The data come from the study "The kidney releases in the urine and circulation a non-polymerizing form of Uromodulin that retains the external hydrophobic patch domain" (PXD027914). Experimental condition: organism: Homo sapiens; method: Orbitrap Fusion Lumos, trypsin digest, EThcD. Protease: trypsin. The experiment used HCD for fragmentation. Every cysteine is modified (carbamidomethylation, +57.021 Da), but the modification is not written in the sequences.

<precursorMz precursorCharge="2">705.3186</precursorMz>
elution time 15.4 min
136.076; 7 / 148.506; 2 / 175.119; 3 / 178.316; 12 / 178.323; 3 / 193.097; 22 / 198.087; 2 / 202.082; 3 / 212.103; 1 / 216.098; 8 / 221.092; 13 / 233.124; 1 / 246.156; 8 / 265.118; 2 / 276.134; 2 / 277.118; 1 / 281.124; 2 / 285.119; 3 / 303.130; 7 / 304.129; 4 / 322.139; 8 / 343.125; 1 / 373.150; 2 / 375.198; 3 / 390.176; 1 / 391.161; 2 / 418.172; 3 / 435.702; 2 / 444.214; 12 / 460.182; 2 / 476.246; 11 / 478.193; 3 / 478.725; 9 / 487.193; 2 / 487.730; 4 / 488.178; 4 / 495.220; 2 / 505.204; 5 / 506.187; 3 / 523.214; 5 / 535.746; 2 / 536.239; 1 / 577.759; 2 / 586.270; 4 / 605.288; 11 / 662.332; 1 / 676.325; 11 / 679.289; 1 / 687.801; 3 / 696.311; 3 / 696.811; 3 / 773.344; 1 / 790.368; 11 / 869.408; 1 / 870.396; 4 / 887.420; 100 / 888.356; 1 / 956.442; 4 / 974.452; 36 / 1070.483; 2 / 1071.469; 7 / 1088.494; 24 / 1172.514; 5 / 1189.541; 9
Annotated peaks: 136.08 immonium Y, 175.12 y1, 193.10 a2, 198.09 int(TN-18), 202.08 int(NS), 212.10 int(PN), 216.10 int(TN), 221.09 b2, 246.16 y2, 265.12 int(YT), 285.12 int(TNS-18), 303.13 int(TNS), 304.13 b3-18, 322.14 b3, 375.20 y3, 418.17 b4-18, 435.70 y8-17^2+, 444.21 y8^2+, 476.25 y4, 478.73 y9-18^2+, 487.73 y9^2+, 495.22 a5, 505.20 b5-18, 506.19 b5-17, 523.21 b5, 535.75 y10-18^2+, 536.24 y10-17^2+, 586.27 y11-18^2+, 605.29 y5, 676.33 y6, 696.31 precursor-18^2+, 696.81 precursor-18^2+ isotope, 773.34 y7-17, 790.37 y7, 869.41 y8-18, 870.40 y8-17, 887.42 y8, 956.44 y9-18, 974.45 y9, 1070.48 y10-18, 1071.47 y10-17, 1088.49 y10, 1172.51 y11-17, 1189.54 y11
Rank 1: GYTNSPNAETEAR
ID confidence: 99%
Alternative assignments: none
Theoretical neutral mass: 1408.6219 Da | Bond coverage: 11 of 12 | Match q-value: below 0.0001 | Precursor neutral mass: 1408.623 Da | Residues the ladder does not order: G1-Y2